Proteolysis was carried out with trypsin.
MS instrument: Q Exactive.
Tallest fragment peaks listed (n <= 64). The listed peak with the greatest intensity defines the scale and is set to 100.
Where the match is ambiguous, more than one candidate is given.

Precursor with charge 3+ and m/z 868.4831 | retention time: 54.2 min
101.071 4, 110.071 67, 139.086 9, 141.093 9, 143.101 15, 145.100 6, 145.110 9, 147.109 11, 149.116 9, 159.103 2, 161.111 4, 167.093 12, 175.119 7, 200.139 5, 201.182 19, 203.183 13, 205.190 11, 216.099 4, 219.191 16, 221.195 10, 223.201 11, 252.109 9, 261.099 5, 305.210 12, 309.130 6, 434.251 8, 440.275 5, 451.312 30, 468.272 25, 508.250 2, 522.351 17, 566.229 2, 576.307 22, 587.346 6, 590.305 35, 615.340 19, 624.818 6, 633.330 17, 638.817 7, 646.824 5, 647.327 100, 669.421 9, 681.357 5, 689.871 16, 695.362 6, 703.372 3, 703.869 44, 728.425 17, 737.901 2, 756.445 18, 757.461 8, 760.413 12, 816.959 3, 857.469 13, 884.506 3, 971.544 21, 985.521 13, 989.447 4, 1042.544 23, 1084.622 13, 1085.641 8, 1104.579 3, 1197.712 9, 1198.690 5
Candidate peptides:
  (itraq8)-YFIEQGHNILLSQSFAK(itraq8) [secure]
Modified residues: an iTRAQ 8-plex tag on the N-terminus and an iTRAQ 8-plex tag on K17
Chemical formula: C107[13C]14H187N29[15N]2O32
Theoretical neutral mass: 2602.4369 Da
Precursor error: -3.6 ppm
Share of listed intensity explained: 66%
Protein: Aspartate aminotransferase (GOT2, A0A7R5U4W7)
Position in protein: 212-228
Measured neutral mass: 2602.427 Da
Annotated peaks: immonium Q 101.071; immonium H 110.071; int SQ 216.099; int HN 252.109; whole tag 305.210; int GHN 309.130; y5-NH3^2+ 434.251; a1 440.275; y1 451.312; b1 468.272; y2 522.351; a2 587.346; b7^2+ 590.305; b2 615.340; b8-NH3^2+ 638.817; b8^2+ 647.327; y3 669.421; b9-NH3^2+ 695.362; b9^2+ 703.869; b3 728.425; y4 756.445; b10^2+ 760.413; b11^2+ 816.959; b4 857.469; y5 884.506; y6 971.544; b5 985.521; b6 1042.544; y7 1084.622; y8 1197.712